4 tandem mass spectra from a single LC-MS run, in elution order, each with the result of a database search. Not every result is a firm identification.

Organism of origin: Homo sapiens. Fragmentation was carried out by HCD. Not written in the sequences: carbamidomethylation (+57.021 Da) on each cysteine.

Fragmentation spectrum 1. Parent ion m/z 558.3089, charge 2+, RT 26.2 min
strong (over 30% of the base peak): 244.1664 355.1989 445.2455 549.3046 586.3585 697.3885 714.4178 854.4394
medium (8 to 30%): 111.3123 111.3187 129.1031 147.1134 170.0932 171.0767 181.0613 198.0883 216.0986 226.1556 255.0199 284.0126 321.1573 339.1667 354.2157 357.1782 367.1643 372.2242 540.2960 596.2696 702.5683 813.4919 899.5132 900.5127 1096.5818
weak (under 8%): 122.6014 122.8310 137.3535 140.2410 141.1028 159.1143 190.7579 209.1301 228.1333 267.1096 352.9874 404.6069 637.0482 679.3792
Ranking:
  QSSVQTIQPK, firm
Intensity explained: 67%
Protein: Neurensin-2 (NRSN2, Q9GZP1)
Precursor neutral mass: 1114.603 Da
Fragment annotation:
m/z 129.1031: y1-H2O
m/z 147.1134: y1
m/z 198.0883: b2-H2O
m/z 216.0986: b2
m/z 226.1556: y2-H2O
m/z 228.1333: internal VQ
m/z 244.1664: y2
m/z 354.2157: y3-H2O
m/z 355.1989: y3-NH3
m/z 372.2242: y3
m/z 549.3046: prec-H2O^2
m/z 586.3585: y5
m/z 697.3885: y6-NH3
m/z 714.4178: y6
m/z 813.4919: y7
m/z 854.4394: b8-H2O
m/z 900.5127: y8

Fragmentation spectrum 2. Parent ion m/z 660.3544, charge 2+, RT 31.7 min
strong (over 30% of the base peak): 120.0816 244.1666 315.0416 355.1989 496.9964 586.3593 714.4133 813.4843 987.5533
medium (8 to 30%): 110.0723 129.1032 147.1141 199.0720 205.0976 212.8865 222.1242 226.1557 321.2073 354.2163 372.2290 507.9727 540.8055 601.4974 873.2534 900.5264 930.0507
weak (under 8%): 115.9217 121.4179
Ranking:
  FGQSSVQTIQPK, firm
Intensity explained: 73%
Protein: Neurensin-2 (NRSN2, Q9GZP1)
Precursor neutral mass: 1318.694 Da
Fragment annotation:
m/z 120.0816: imm F
m/z 129.1032: y1-H2O
m/z 147.1141: y1
m/z 205.0976: b2
m/z 226.1557: y2-H2O
m/z 244.1666: y2
m/z 354.2163: y3-H2O
m/z 355.1989: y3-NH3
m/z 372.2290: y3
m/z 586.3593: y5
m/z 714.4133: y6
m/z 813.4843: y7
m/z 900.5264: y8
m/z 987.5533: y9

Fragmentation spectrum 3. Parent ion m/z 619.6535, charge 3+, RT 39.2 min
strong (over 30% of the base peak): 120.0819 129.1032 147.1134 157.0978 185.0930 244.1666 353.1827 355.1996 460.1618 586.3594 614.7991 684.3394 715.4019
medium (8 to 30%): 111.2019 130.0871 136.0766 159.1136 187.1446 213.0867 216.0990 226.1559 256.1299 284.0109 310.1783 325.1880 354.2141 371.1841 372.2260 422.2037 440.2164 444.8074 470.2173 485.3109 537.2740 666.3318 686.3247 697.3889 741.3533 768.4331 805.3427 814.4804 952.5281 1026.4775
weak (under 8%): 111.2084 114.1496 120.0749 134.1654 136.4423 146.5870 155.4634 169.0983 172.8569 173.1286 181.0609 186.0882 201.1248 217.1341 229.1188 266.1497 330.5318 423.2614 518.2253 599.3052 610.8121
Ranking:
  SPPASPFGQSSVQ(+0.98)TIQPK, firm
Intensity explained: 69%
Protein: Neurensin-2 (NRSN2, Q9GZP1)
Precursor neutral mass: 1855.939 Da
Fragment annotation:
m/z 120.0819: imm F
m/z 129.1032: y1-H2O
m/z 130.0871: y1-NH3
m/z 147.1134: y1
m/z 157.0978: a2
m/z 169.0983: internal PA
m/z 185.0930: b2
m/z 186.0882: internal GQ
m/z 201.1248: internal VQ(+0.98)-CO
m/z 216.0990: internal QS
m/z 226.1559: y2-H2O
m/z 229.1188: internal VQ(+0.98)
m/z 244.1666: y2
m/z 256.1299: internal PAS
m/z 266.1497: internal PPA
m/z 325.1880: a4
m/z 353.1827: b4
m/z 354.2141: y3-H2O
m/z 355.1996: y3-NH3
m/z 372.2260: y3
m/z 422.2037: b5-H2O
m/z 440.2164: b5
m/z 485.3109: y4
m/z 537.2740: b6
m/z 586.3594: y5
m/z 666.3318: b7-H2O
m/z 684.3394: b7
m/z 697.3889: y6-H2O
m/z 715.4019: y6
m/z 741.3533: b8

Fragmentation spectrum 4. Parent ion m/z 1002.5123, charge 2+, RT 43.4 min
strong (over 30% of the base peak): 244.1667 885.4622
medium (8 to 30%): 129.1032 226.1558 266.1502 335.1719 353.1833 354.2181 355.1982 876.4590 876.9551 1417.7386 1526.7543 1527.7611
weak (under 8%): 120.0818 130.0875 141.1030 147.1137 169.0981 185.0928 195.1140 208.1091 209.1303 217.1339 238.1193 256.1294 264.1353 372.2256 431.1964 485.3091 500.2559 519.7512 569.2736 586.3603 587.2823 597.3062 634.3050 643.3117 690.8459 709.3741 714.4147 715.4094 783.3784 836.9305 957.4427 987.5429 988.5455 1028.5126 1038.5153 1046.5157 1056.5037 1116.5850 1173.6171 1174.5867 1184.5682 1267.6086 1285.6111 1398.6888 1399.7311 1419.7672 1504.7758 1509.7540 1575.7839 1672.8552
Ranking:
  FSPPASPFGQ(+0.98)SSVQTIQPK, fair
  FSPPASPFGQSSVQ(+0.98)TIQPK, speculative
These differ only in where the modification sits.
Protein: Neurensin-2 (NRSN2, Q9GZP1)
Precursor neutral mass: 2003.010 Da
Fragment annotation (top candidate):
m/z 120.0818: imm F
m/z 129.1032: y1-H2O
m/z 130.0875: y1-NH3
m/z 141.1030: internal PA-CO
m/z 147.1137: y1
m/z 169.0981: internal PA
m/z 185.0928: internal SP
m/z 195.1140: internal PP
m/z 226.1558: y2-H2O
m/z 238.1193: internal PAS-H2O
m/z 244.1667: y2
m/z 256.1294: internal PAS
m/z 266.1502: internal PPA
m/z 353.1833: internal SPPA
m/z 354.2181: y3-H2O
m/z 355.1982: y3-NH3
m/z 372.2256: y3
m/z 431.1964: internal PFGQ(+0.98)
m/z 485.3091: y4
m/z 500.2559: b5
m/z 569.2736: b6-H2O
m/z 586.3603: y5
m/z 587.2823: b6
m/z 597.3062: internal PPASPF
m/z 709.3741: y13^2
m/z 714.4147: y6
m/z 836.9305: y16^2
m/z 876.4590: y17-H2O^2
m/z 876.9551: y17-NH3^2
m/z 885.4622: y17^2
m/z 987.5429: y9
m/z 1116.5850: y10
m/z 1173.6171: y11
m/z 1399.7311: y13-H2O
m/z 1417.7386: y13
m/z 1504.7758: y14
m/z 1575.7839: y15
m/z 1672.8552: y16